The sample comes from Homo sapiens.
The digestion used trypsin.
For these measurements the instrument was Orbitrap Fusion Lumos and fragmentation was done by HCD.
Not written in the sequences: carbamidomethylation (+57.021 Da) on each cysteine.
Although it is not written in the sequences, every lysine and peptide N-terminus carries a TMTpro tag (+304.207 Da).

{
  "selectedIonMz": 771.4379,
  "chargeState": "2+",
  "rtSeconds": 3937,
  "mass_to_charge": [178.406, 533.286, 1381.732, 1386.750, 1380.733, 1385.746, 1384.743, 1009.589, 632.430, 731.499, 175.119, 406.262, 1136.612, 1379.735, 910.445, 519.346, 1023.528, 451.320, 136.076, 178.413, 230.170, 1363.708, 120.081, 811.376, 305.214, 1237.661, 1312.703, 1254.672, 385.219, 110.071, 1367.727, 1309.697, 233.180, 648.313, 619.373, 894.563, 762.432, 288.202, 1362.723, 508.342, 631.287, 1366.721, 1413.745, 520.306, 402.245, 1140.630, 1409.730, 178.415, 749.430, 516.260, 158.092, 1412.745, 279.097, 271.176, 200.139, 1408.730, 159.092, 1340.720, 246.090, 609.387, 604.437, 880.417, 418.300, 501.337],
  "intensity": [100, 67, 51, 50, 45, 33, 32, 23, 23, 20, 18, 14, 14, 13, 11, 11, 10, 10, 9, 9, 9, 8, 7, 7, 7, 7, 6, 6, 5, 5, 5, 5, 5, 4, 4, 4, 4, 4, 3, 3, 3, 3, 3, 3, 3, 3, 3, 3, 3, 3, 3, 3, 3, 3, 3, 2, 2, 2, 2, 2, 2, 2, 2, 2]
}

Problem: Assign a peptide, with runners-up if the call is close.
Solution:
* TLLVYDMNLR - 99%

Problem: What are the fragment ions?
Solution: 136.076: imm Y, 158.092: y1-NH3, 175.119: y1, 271.176: y2-NH3, 288.202: y2, 305.214: whole tag, 385.219: y3-NH3, 402.245: y3, 406.262: b1, 501.337: b2-H2O, 516.260: y4-NH3, 519.346: b2, 533.286: y4, 604.437: a3, 631.287: y5-NH3, 632.430: b3, 648.313: y5, 731.499: b4, 762.432: precursor-H2O 2+, 811.376: y6, 894.563: b5, 910.445: y7, 1009.589: b6, 1023.528: y8, 1136.612: y9, 1140.630: b7, 1254.672: b8

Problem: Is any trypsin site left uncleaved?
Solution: It has none.

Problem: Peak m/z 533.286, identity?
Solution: What appears at m/z 533.286 is y4, namely the last 4 residues (MNLR), charge 1+.